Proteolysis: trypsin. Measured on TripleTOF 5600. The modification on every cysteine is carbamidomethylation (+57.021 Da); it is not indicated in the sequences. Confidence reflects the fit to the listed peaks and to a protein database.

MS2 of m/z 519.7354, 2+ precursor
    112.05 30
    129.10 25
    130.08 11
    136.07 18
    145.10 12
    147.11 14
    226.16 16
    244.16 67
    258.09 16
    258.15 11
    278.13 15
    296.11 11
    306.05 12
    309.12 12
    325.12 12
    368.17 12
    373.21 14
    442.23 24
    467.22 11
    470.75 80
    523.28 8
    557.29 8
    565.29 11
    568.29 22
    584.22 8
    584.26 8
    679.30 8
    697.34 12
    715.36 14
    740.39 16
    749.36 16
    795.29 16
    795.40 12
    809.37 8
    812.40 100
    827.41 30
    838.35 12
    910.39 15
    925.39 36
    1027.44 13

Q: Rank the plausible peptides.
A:
#1 KPCLS(ph)PEK | very high, 98%

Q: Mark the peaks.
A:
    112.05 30 unassigned
    129.10 25 y1-H2O
    130.08 11 unassigned
    136.07 18 unassigned
    145.10 12 unassigned
    147.11 14 unassigned
    226.16 16 b2
    244.16 67 unassigned
    258.09 16 unassigned
    258.15 11 y2-H2O
    278.13 15 unassigned
    296.11 11 unassigned
    306.05 12 unassigned
    309.12 12 unassigned
    325.12 12 unassigned
    368.17 12 unassigned
    373.21 14 y3
    442.23 24 y4-H3PO4
    467.22 11 unassigned
    470.75 80 precursor-H3PO4^2+
    523.28 8 unassigned
    557.29 8 unassigned
    565.29 11 unassigned
    568.29 22 b5-H3PO4
    584.22 8 unassigned
    584.26 8 unassigned
    679.30 8 unassigned
    697.34 12 unassigned
    715.36 14 unassigned
    740.39 16 unassigned
    749.36 16 unassigned
    795.29 16 unassigned
    795.40 12 unassigned
    809.37 8 unassigned
    812.40 100 y7-H3PO4
    827.41 30 unassigned
    838.35 12 unassigned
    910.39 15 y7
    925.39 36 unassigned
    1027.44 13 unassigned

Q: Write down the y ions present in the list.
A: y3 and y7.